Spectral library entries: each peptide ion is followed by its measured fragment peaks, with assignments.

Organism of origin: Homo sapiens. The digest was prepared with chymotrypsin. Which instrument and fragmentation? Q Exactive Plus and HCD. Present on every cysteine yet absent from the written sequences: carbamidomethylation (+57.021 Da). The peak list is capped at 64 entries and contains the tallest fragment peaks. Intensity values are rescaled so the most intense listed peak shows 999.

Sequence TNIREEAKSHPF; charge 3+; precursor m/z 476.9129
ion at 110.071, 174 [H immonium]
ion at 120.081, 153 [F immonium]
ion at 129.066, 70
ion at 129.102, 320
ion at 136.076, 42
ion at 156.077, 89
ion at 166.086, 63 [y1]
ion at 167.020, 73
ion at 171.076, 41
ion at 171.149, 59
ion at 173.128, 96
ion at 197.103, 30 [int SH-CO]
ion at 201.123, 52
ion at 210.025, 29
ion at 216.098, 121 [b2]
ion at 217.133, 38
ion at 225.098, 91 [int SH]
ion at 263.139, 999 [y2]
ion at 343.685, 83 [y6²⁺]
ion at 367.700, 34
ion at 376.706, 54
ion at 424.229, 44 [int AKSH]
ion at 427.229, 101
ion at 427.886, 30
ion at 428.223, 36
ion at 446.885, 38
ion at 461.577, 37
ion at 462.250, 28
ion at 470.905, 40 [prec-H2O³⁺]
ion at 487.231, 56 [y4]
ion at 497.259, 49
ion at 506.262, 40 [b9-H2O²⁺]
ion at 517.774, 33
ion at 519.277, 43
ion at 524.771, 46
ion at 533.277, 74
ion at 538.763, 52
ion at 547.792, 32
ion at 550.779, 40 [y9²⁺]
ion at 560.797, 90
ion at 561.291, 79
ion at 565.786, 52
ion at 569.801, 392
ion at 574.794, 157 [b10-H2O²⁺]
ion at 583.799, 540 [b10²⁺]
ion at 607.320, 188 [y10²⁺]
ion at 614.327, 36 [b5]
ion at 615.324, 50 [y5]
ion at 641.332, 43
ion at 651.359, 56
ion at 664.341, 154 [y11²⁺]
ion at 669.826, 103
ion at 677.320, 33
ion at 715.376, 39 [a6]
ion at 722.378, 29
ion at 733.313, 28
ion at 743.369, 119 [b6]
ion at 752.404, 136
ion at 814.400, 54 [b7]
ion at 831.428, 29
ion at 853.456, 54
ion at 942.499, 41 [b8]
ion at 951.499, 41
ion at 1065.543, 40
Assignment confidence: 99%

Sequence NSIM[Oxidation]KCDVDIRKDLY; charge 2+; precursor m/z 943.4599
ion at 101.274, 58
ion at 101.330, 39
ion at 104.830, 63
ion at 104.886, 52
ion at 129.102, 60
ion at 174.087, 30 [a2]
ion at 178.053, 73
ion at 202.082, 102 [b2]
ion at 210.025, 124
ion at 212.140, 43
ion at 261.127, 26 [int IM[Oxidation]]
ion at 276.137, 82 [int M[Oxidation]K]
ion at 287.173, 22 [a3]
ion at 297.155, 80 [b3-H2O]
ion at 315.165, 149 [b3]
ion at 358.145, 26
ion at 398.204, 26 [b4-CH4SO]
ion at 445.178, 22 [b4-NH3]
ion at 462.200, 69 [b4]
ion at 513.308, 33
ion at 538.286, 49 [y4]
ion at 623.323, 40
ion at 694.385, 69 [y5]
ion at 706.869, 27
ion at 712.860, 57 [y11²⁺]
ion at 738.868, 25 [b12²⁺]
ion at 754.380, 84 [y12-CH4SO²⁺]
ion at 763.381, 23
ion at 764.381, 95
ion at 768.396, 28
ion at 786.379, 100 [y12²⁺]
ion at 787.871, 28 [b13-NH3²⁺]
ion at 796.378, 130 [b13²⁺]
ion at 801.350, 30 [b7-CH4SO]
ion at 807.470, 421 [y6]
ion at 810.925, 45 [y13-CH4SO²⁺]
ion at 820.924, 73
ion at 838.928, 22
ion at 842.921, 48 [y13²⁺]
ion at 852.921, 70 [b14²⁺]
ion at 853.411, 38
ion at 854.435, 24 [y14-CH4SO²⁺]
ion at 861.927, 30
ion at 865.351, 53 [b7]
ion at 877.462, 28
ion at 886.436, 48 [y14²⁺]
ion at 893.942, 39
ion at 902.455, 63
ion at 902.948, 180
ion at 911.459, 999 [prec-CH4SO²⁺]
ion at 922.499, 67 [y7]
ion at 925.941, 25
ion at 934.019, 43
ion at 934.454, 114 [prec-H2O²⁺]
ion at 934.945, 253 [prec-NH3²⁺]
ion at 964.413, 22 [b8]
ion at 1015.443, 59 [b9-CH4SO]
ion at 1021.561, 103 [y8]
ion at 1079.449, 97 [b9]
ion at 1136.592, 82 [y9]
ion at 1296.623, 213 [y10]
ion at 1424.719, 135 [y11]
ion at 1507.754, 80 [y12-CH4SO]
ion at 1571.748, 66 [y12]
Assignment confidence: 99%